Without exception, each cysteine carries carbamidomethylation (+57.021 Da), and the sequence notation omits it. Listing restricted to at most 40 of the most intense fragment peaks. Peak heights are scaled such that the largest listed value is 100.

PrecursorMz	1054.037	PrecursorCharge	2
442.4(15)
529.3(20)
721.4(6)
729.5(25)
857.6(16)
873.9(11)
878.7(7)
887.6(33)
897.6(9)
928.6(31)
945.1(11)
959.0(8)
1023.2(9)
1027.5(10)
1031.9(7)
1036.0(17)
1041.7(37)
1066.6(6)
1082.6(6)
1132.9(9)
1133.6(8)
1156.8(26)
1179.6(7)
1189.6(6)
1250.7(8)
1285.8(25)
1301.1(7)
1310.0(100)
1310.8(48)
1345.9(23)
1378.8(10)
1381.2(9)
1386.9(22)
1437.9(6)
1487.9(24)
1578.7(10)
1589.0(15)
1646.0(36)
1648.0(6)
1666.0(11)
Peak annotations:
- y(4), 442.4
- y(5), 529.3
- y(7), 729.5
- y(8), 857.6
- y(9), 928.6
- y(10), 1041.7
- y(11), 1156.8
- y(12), 1285.8
- y(13), 1386.9
- y(14), 1487.9
- y(15), 1589.0
- y(16), 1646.0
- y(17)^2+, 887.6
- y(18)^2+, 945.1
- b(7), 721.4
- b(10), 1066.6
- b(11), 1179.6
- b(12), 1250.7
- b(13), 1378.8
- b(15), 1578.7
- b(16), 1666.0
- y(17)-H2O^2+, 878.7
- b(16)-H2O, 1648.0
Proposed sequence: AFDKGTTTEDIAQSISPGLR, 0.99
Chemical formula: C90H147N25O33 | Share of listed intensity explained: 58% | Protein: Threonine--tRNA ligase (thrS, A6QHL6) | Residues: 15-34 | Species: Staphylococcus aureus | Precursor neutral mass: 2106.059 Da | Residues the ladder does not order: A1-F2, S14-I15, P17-R20

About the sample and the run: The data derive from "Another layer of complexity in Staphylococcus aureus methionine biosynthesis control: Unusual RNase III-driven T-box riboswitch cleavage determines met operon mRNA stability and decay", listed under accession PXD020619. Sample from Staphylococcus aureus subsp. aureus str. Newman. Enzyme: trypsin. Expect fragment mass errors of up to 0.5 m/z.